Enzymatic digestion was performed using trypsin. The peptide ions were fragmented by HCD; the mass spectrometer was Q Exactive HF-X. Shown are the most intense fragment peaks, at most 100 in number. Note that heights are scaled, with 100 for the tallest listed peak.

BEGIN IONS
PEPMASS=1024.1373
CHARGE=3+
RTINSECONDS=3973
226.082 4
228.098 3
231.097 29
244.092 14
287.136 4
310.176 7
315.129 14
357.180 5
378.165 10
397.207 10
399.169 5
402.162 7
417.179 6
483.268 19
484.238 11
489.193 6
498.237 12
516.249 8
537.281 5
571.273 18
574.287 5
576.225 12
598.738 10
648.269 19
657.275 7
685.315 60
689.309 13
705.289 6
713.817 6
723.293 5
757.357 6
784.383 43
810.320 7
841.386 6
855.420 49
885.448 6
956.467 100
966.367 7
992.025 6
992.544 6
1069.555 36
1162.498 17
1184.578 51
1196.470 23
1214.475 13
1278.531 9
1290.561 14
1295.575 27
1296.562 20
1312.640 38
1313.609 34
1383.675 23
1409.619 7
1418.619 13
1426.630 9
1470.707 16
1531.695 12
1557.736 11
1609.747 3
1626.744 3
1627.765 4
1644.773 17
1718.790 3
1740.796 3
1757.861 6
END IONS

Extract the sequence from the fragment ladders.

A neutral mass of 3069.390 Da follows from the precursor at m/z 1024.1373 with charge 3+.

Stepping through the y ions from the C-terminus, beginning from water plus a proton (19.018):
y2 310.176: +291.158 = possibly K + Y (order not shown)
y3 397.207: +87.031 = S
y4 484.238: +87.031 = S
y5 571.273: +87.035 = S
y6 685.315: +114.042 = N
y7 784.383: +99.068 = V
y8 855.420: +71.037 = A
y9 956.467: +101.047 = T
y10 1069.555: +113.088 = L/I
y11 1184.578: +115.023 = D
y12 1312.640: +128.062 = Q
y13 1383.675: +71.035 = A
y14 1470.707: +87.032 = S
y15 1557.736: +87.029 = S
y16 1644.773: +87.037 = S
y17 1757.861: +113.088 = L/I
Spacing between the final y ion and MH+: 1312.54 = an open gap

b fragments, read from the N-terminus, starting with one proton (1.007):
b2 231.097: +230.090 = possibly E + T, or M + V (order not shown)
b3 378.165: +147.068 = F
b ion 723.293: +345.128 = an open gap
b ion 810.320: +87.027 = S
b ion 1214.475: +404.155 = an open gap
b ion 1426.630: +212.155 = possibly L/I + V (order not shown)

b 1214.475 plus y 1757.861 differs from the neutral mass plus two protons by 99.07 = V

What the steps support is (230.090 Da)F(345.128 Da)S(404.155 Da)VLSSSAQDLTAVNSSS(291.158 Da); they leave the rest open. L is written for L/I.

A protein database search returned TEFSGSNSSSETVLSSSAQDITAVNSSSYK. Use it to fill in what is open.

230.090 = TE (calculated 230.090)
345.128 = SGSN (calculated 345.128)
404.155 = SSET (calculated 404.154)
291.158 = YK (calculated 291.158)
Total: 3069.390 Da calculated, 3069.390 Da from the precursor.

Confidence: confident
Annotation: 231.10 b2, 244.09 QD internal, 287.14 SAQ internal, 310.18 y2, 315.13 AQD internal, 378.17 b3, 397.21 y3, 402.16 SAQD internal, 484.24 y4, 571.27 y5, 685.32 y6, 705.29 b7-H2O, 723.29 b7, 784.38 y7, 810.32 b8, 855.42 y8, 956.47 y9, 1069.56 y10, 1184.58 y11, 1196.47 b12-H2O, 1214.48 b12, 1312.64 y12, 1383.68 y13, 1426.63 b14, 1470.71 y14, 1557.74 y15, 1644.77 y16, 1757.86 y17
Likely interfering peptide: TPMSVLQQTGGSMMDGPGPR/2 at m/z 1023.98, with 417.18 b4, 483.27 y5, 516.25 b5, 885.45 b8, 1162.50 y12, 1290.56 y13, 1418.62 y14, 1531.70 y15